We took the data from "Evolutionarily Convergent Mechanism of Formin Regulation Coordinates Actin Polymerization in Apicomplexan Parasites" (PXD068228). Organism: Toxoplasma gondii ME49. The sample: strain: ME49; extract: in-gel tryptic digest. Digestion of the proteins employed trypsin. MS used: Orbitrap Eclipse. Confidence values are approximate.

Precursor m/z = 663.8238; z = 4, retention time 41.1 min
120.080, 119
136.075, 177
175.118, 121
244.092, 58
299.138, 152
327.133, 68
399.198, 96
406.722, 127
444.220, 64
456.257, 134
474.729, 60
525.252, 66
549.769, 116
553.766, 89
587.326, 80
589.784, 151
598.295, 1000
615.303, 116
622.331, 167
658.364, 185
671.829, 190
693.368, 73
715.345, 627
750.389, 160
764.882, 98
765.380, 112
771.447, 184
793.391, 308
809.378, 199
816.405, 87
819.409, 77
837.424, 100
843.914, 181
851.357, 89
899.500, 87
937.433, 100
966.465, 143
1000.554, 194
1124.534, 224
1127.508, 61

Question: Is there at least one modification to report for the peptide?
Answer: No, nothing to report.

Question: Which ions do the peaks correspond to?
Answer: y1 = 175.118 | y4 = 456.257 | y7 2+ = 406.722 | y11 2+ = 549.769 | y12 2+ = 598.295 | y12 3+ = 399.198 | y13 2+ = 671.829 | y14 2+ = 715.345 | y15 2+ = 764.882 | y16 2+ = 793.391 | y17 2+ = 843.914 | b6 = 622.331 | b7 = 693.368 | b8 = 750.389 | b9 = 837.424 | b10 = 966.465 | b12 = 1124.534 | y12-NH3 2+ = 589.784 | b9-H2O = 819.409 | b10-H2O 2+ = 474.729 | b11-H2O 2+ = 525.252 | b12-H2O 2+ = 553.766 | internal GDA = 244.092 | immonium F = 120.080 | y15 2+ isotope = 765.380

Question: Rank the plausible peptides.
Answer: RPAPAEAGSETGVSFPGGGDAERPPSR
How sure: very strong
Probably mixed in: YYTQLANQAVR, charge 2, m/z 663.84; its peaks: b2 = 327.133 | y5 = 587.326 | y6 = 658.364 | y7 = 771.447 | y9 = 1000.554